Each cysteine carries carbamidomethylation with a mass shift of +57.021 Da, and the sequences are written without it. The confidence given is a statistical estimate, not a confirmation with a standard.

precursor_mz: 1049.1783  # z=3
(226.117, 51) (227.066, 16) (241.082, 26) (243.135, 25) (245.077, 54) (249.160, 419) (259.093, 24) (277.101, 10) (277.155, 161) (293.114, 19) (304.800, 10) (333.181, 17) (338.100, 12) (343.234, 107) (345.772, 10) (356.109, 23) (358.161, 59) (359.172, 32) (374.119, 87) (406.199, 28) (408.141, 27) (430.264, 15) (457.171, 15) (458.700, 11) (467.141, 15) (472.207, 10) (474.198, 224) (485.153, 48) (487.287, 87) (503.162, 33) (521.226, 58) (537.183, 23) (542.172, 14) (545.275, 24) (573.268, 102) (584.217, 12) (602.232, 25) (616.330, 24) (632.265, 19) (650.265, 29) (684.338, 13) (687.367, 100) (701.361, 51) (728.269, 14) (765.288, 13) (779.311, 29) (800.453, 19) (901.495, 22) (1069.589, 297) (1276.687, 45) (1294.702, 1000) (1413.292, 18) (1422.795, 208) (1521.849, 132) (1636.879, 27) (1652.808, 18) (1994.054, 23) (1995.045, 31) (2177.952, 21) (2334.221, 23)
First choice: YIEDEEVDSAPNFDVKPQPATIAEGSPVK (prob. 0.99)
PTMs: none | Formula: C139H213N33O50 | Calculated monoisotopic mass: 3144.5139 Da | Protein: Putative titin (G4V6G9) | Observed mass: 3144.513 Da
Matched peaks: {"226.117": "internal PQ", "227.066": "internal ED-H2O", "241.082": "internal EE-H2O", "243.135": "internal IE", "245.077": "internal ED", "249.160": "a2", "259.093": "internal EE", "277.155": "b2", "343.234": "y3", "356.109": "internal EDE-H2O", "358.161": "internal IED", "359.172": "internal PNF", "374.119": "internal EDE", "406.199": "b3", "430.264": "y4", "474.198": "internal PNFD", "487.287": "y5", "503.162": "internal EDEE", "521.226": "b4", "573.268": "internal PNFDV", "616.330": "y6", "632.265": "b5-H2O", "650.265": "b5", "687.367": "y7", "701.361": "internal PNFDVK", "779.311": "b6", "800.453": "y8", "901.495": "y9", "1069.589": "y11", "1276.687": "y13-H2O", "1294.702": "y13", "1422.795": "y14", "1521.849": "y15", "1636.879": "y16", "1995.045": "y19"}

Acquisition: Sample from Schistosoma mansoni. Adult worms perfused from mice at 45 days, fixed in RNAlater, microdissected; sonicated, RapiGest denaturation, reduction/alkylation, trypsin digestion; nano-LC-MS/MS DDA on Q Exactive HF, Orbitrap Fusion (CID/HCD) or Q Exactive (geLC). The sample: material: esophageal fragment; time: adult, 45 days after mouse infection. Digestion enzyme: trypsin.